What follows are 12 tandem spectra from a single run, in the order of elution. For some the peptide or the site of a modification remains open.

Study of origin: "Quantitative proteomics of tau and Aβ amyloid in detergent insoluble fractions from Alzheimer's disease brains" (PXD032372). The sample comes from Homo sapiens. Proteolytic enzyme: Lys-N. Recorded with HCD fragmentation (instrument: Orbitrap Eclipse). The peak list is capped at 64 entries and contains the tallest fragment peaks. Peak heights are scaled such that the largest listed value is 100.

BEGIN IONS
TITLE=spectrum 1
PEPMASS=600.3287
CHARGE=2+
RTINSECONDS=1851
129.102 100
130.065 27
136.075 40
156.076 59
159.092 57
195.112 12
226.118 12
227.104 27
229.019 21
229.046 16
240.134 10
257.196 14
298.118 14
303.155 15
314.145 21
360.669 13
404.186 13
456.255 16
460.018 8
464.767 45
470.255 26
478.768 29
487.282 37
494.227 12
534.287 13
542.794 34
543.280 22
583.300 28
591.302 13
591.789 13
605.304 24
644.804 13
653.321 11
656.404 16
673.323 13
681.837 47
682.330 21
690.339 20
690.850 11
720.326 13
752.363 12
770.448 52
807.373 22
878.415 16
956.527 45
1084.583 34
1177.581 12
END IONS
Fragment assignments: 257.196 [b2], 656.404 [b7], 770.448 [b8], 956.527 [b9], 478.768 [b9++], 1084.583 [b10], 542.794 [b10++], 226.118 [y2-H2O], 227.104 [y2-NH3], 470.255 [b9-NH3++], 534.287 [b10-NH3++], 159.092 [Imm-W]
Likeliest peptide: KKLTGGANWQP [98%]

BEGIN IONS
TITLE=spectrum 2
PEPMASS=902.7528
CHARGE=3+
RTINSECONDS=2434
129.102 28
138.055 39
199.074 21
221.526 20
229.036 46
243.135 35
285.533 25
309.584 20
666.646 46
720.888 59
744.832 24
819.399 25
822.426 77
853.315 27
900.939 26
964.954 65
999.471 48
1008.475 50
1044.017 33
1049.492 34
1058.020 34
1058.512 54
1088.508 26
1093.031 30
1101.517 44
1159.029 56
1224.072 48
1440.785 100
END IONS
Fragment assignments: 819.399 [b16++], 900.939 [b17++], 964.954 [b19++], 1008.475 [b20++], 1058.020 [b21++], 1101.517 [b22++], 1159.029 [b23++], 243.135 [y2-H2O], 999.471 [b20-H2O++], 1049.492 [b21-NH3++], 1093.031 [b22-NH3++], 1058.512 [b21++ 13C]
Likeliest peptide: KESSPSGSKSQRYSGAYGASVSDEEL [90%]

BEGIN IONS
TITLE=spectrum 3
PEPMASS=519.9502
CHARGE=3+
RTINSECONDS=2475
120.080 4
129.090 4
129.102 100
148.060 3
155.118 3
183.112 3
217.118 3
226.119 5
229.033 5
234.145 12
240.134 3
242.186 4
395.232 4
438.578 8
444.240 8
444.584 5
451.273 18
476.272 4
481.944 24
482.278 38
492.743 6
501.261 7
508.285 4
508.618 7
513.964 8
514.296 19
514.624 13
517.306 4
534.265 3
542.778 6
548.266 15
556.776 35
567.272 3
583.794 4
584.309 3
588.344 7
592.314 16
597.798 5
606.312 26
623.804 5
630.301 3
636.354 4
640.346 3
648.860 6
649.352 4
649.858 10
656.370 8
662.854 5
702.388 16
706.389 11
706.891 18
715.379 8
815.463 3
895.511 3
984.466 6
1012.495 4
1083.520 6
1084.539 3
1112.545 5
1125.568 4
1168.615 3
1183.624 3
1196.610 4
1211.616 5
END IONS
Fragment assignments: 234.145 [y2], 715.379 [y13++], 492.743 [b9++], 1112.545 [b10], 556.776 [b10++], 1211.616 [b11], 606.312 [b11++], 662.854 [b12++], 217.118 [y2-NH3], 183.112 [b2-NH3], 548.266 [b10-NH3++], 597.798 [b11-NH3++], 1183.624 [a11], 120.080 [Imm-F]
Likeliest peptide: KADDGRPFPQVIKS [90%]

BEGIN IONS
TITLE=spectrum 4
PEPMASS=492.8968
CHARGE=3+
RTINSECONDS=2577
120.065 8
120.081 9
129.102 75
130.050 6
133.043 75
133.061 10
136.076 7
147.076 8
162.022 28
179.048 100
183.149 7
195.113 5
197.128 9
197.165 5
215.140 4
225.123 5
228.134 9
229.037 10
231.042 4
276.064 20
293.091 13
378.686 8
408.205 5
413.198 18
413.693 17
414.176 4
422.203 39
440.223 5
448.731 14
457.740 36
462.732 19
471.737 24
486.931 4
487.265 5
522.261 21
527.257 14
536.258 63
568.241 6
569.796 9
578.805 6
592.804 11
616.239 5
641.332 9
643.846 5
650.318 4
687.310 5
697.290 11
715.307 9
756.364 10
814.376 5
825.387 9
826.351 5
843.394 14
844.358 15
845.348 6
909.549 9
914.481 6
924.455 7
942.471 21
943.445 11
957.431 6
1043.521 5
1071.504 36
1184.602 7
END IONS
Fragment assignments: 179.048 [y1], 293.091 [y2], 641.332 [b5], 756.364 [b6], 378.686 [b6++], 843.394 [b7], 422.203 [b7++], 942.471 [b8], 471.737 [b8++], 1071.504 [b9], 536.258 [b9++], 1184.602 [b10], 592.804 [b10++], 276.064 [y2-NH3], 825.387 [b7-H2O], 413.198 [b7-H2O++], 413.693 [b7-NH3++], 924.455 [b8-H2O], 462.732 [b8-H2O++], 527.257 [b9-H2O++], 228.134 [LN internal], 414.176 [FEH internal], 120.081 [Imm-F], 133.043 [Imm-C(cam)]
Likeliest peptide: KVFEHDSVELNC[Carbamidomethyl] [99%]

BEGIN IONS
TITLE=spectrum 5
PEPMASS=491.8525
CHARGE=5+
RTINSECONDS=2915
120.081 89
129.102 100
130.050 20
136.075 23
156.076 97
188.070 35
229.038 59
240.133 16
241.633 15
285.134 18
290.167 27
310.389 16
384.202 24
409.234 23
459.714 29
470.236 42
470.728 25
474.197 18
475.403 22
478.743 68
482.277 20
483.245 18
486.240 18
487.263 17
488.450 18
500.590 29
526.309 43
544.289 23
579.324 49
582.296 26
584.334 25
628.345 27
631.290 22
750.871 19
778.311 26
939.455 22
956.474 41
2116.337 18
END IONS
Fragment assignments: 156.076 [y1], 482.277 [y4], 579.324 [y5], 290.167 [y5++], 487.263 [y8++], 544.289 [y9++], 500.590 [y13+++], 526.309 [b4], 956.474 [b8], 478.743 [b8++], 939.455 [b8-NH3], 470.236 [b8-NH3++], 488.450 [parent-NH3^5], 285.134 [FH internal], 384.202 [FHV internal], 120.081 [Imm-F]
Likeliest peptide: KLFHVSEDPSDLNEKHPNLVH [90%]

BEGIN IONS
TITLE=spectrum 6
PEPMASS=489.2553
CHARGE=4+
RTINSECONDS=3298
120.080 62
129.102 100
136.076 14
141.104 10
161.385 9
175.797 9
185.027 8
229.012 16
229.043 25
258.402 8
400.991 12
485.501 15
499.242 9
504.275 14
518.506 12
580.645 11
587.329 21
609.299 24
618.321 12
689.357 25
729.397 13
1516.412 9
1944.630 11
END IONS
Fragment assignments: 504.275 [y4], 618.321 [y5], 689.357 [y6], 587.329 [y10++], 609.299 [y15+++], 120.080 [Imm-F]
Likeliest peptide: KFDDFQKDLKANESRL [90%]

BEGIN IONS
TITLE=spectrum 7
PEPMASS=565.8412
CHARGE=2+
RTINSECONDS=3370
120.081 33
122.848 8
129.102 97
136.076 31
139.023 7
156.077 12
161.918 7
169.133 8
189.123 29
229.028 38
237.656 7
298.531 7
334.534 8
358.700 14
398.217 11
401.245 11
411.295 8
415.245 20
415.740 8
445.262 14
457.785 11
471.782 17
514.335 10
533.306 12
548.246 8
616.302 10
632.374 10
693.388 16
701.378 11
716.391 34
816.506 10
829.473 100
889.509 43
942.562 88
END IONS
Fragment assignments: 189.123 [y2], 401.245 [b4], 514.335 [b5], 716.391 [b7], 358.700 [b7++], 829.473 [b8], 415.245 [b8++], 942.562 [b9], 471.782 [b9++]
Likeliest peptide: KKSGLSDIILG [99%]

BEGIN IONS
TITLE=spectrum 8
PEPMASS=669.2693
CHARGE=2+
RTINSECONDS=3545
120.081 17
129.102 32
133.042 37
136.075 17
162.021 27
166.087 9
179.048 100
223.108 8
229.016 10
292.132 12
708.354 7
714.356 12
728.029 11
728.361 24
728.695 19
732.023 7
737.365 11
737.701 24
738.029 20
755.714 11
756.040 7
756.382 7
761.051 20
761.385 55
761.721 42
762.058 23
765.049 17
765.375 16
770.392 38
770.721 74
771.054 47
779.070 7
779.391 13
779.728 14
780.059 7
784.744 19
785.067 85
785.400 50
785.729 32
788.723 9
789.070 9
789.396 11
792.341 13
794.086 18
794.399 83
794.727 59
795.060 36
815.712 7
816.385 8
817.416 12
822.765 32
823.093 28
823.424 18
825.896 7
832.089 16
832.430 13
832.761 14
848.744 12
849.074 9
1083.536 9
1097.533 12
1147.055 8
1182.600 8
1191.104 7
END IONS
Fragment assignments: 166.087 [y1], 223.108 [y2], 792.341 [b7], 120.081 [Imm-F], 133.042 [Imm-C(cam)], 136.075 [Imm-Y]
Likeliest peptide: KC[Carbamidomethyl]DPAGYYC[Carbamidomethyl]GF [90%]

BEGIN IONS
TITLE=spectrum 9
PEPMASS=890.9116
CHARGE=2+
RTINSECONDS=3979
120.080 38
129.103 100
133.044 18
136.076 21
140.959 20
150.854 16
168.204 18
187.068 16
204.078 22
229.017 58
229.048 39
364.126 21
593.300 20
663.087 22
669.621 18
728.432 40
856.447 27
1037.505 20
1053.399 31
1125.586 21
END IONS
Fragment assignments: 364.126 [y3], 1053.399 [y10], 728.432 [b7], 187.068 [y2-NH3], 120.080 [Imm-F], 133.044 [Imm-C(cam)]
Likeliest peptide: KGLNLTTPGESDGFC[Carbamidomethyl]AN [60%] or none of these [40%]

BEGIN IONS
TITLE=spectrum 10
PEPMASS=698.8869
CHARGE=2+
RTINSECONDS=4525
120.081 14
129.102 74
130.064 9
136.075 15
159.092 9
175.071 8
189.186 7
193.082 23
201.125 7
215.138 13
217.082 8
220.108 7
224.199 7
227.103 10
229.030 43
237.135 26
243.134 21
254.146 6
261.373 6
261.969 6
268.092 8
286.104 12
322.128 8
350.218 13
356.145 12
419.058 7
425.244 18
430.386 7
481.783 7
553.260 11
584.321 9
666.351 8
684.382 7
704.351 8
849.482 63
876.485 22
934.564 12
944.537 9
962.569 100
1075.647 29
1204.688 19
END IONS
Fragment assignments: 193.082 [y2], 322.128 [y3], 849.482 [b7], 425.244 [b7++], 962.569 [b8], 481.783 [b8++], 1075.647 [b9], 1204.688 [b10], 175.071 [y2-H2O], 934.564 [a8]
Likeliest peptide: KHLIEDLIIESS [90%]

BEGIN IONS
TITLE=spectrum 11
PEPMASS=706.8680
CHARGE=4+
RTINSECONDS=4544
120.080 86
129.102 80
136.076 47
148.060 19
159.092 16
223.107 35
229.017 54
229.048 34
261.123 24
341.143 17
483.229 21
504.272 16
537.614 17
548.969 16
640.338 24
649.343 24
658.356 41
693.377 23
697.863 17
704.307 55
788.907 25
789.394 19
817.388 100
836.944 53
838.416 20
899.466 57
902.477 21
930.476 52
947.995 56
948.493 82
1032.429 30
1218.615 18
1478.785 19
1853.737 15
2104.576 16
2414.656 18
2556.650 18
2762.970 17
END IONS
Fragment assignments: 223.107 [y2], 483.229 [y4], 899.466 [y17++], 947.995 [y18++], 704.307 [b6], 817.388 [b7], 930.476 [b8], 789.394 [a7], 902.477 [a8], 120.080 [Imm-F], 136.076 [Imm-Y], 948.493 [y18++ 13C]
Likeliest peptide: KETSEELLPPPVQTQIKGHASAPYFG [60%] or none of these [40%]

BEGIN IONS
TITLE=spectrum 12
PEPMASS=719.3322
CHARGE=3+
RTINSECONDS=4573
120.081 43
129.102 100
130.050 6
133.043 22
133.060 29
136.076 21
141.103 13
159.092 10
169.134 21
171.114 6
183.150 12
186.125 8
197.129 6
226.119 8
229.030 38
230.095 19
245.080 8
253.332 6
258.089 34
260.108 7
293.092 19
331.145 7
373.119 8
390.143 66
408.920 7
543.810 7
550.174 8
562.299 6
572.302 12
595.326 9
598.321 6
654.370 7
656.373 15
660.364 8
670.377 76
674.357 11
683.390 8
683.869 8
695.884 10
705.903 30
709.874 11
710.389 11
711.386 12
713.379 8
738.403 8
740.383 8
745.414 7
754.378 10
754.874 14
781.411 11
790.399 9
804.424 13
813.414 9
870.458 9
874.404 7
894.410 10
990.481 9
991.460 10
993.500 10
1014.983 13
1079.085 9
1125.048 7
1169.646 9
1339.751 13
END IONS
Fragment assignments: 133.060 [y1], 293.092 [y2], 390.143 [y3], 550.174 [y4], 572.302 [b5], 674.357 [b12++], 754.378 [b13++], 373.119 [y3-NH3], 226.119 [b2-NH3], 331.145 [C[Carbamidomethyl]GL internal], 120.081 [Imm-F], 133.043 [Imm-C(cam)], 754.874 [b13++ 13C]
Likeliest peptide: KNLTDLGKFC[Carbamidomethyl]GLC[Carbamidomethyl]VC[Carbamidomethyl]PC[Carbamidomethyl]N [90%]